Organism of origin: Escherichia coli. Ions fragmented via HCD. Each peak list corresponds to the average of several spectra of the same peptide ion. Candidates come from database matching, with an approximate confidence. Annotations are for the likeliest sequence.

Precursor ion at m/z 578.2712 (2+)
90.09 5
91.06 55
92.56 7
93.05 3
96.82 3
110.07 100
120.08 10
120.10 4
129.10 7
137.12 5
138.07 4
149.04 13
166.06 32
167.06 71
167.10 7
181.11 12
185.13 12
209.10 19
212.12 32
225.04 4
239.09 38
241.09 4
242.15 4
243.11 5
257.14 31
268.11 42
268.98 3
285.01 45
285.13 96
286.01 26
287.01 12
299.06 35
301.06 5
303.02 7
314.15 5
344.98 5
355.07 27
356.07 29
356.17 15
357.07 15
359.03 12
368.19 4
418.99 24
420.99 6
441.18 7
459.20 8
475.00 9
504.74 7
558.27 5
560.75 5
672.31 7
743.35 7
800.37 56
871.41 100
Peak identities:
  185.13 y1
  242.15 y2
  459.20 y4
  558.27 y5
  672.31 y6
  743.35 y7
  800.37 y8
  871.41 y9
  504.74 y10^2
  285.13 b2
  356.17 b3
  257.14 a2
  181.11 int(HA-28)
  209.10 int(HA)
  243.11 int(GAN)
  314.15 int(AGAN)
  110.07 imm(H)
  120.08 imm(F)
Proposed sequence: FHAGANVGC(cam)GR(+10) - 99%
Explained intensity: 45%
Bonds covered: 9 of 10
Protein: Large ribosomal subunit protein bL27 (rpmA, P0A7L8)
Protein positions: 45-55
Protein's organism: Escherichia coli
Stretches of unproven order: G8-C9